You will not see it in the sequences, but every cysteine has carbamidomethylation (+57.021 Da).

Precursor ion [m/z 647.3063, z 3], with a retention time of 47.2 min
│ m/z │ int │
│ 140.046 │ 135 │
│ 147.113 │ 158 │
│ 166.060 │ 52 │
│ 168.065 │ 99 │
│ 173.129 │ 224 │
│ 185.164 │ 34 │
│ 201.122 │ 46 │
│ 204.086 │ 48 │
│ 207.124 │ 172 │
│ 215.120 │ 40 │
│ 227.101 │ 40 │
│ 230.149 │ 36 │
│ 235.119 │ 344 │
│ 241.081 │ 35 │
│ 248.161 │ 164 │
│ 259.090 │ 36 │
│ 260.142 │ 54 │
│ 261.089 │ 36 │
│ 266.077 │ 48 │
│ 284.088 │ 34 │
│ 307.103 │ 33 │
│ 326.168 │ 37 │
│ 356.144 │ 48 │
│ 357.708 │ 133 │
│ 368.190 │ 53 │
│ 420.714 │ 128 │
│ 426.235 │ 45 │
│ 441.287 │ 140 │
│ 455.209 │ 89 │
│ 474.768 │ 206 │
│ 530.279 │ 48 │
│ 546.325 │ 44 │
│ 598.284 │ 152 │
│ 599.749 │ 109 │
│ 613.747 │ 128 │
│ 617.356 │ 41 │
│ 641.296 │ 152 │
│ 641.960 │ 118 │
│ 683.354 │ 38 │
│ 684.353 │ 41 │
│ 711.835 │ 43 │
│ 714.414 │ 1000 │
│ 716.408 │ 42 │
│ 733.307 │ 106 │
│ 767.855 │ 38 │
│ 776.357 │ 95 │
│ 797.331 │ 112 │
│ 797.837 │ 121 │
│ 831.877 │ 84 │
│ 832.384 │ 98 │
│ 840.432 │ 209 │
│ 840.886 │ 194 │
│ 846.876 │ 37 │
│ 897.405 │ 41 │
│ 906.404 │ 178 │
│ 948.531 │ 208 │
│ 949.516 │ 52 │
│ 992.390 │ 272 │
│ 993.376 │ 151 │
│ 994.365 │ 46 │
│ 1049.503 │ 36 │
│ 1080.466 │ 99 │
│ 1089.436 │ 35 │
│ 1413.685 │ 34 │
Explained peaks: 147.113 -> y1, 248.161 -> y2, 546.325 -> y5, 617.356 -> y6, 714.414 -> y7, 357.708 -> y7^2+, 426.235 -> y8^2+, 948.531 -> y9, 474.768 -> y9^2+, 711.835 -> y13^2+, 776.357 -> y14^2+, 840.886 -> y15^2+, 906.404 -> y16^2+, 260.142 -> b2, 992.390 -> b8, 1089.436 -> b9, 613.747 -> b10^2+, 733.307 -> b13^2+, 797.331 -> b14^2+, 846.876 -> b15^2+, 897.405 -> b16^2+, 230.149 -> y2-18, 530.279 -> y10-18^2+, 767.855 -> y14-17^2+, 831.877 -> y15-18^2+, 832.384 -> y15-17^2+, 641.296 -> prec-18^3+, 173.129 -> internal VT-28, 201.122 -> internal VT, 207.124 -> internal PH-28, 227.101 -> internal EP, 235.119 -> internal PH, 241.081 -> internal EE-18, 259.090 -> internal EE, 261.089 -> internal ME, 356.144 -> internal EEP, 368.190 -> internal PAAQ, 797.837 -> b14^2+ isotope
Possible identities:
- KMEEESEEPHPAAQVTK (0.99)
Chemical formula: C81H130N22O31S
Theoretical neutral mass: 1938.8993 Da
Explained intensity: 71%
Cleavages seen: 13 of 16
Protein match: Ubiquitin fusion degradation protein 1 homolog (NEMVEDRAFT_v1g189007, A7SET4)
Location: 204-220
Protein's organism: Nematostella vectensis

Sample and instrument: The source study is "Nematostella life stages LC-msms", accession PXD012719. Sample from Nematostella vectensis. Enzyme: trypsin. The fragmentation method was HCD, and the measurements were made on Q Exactive.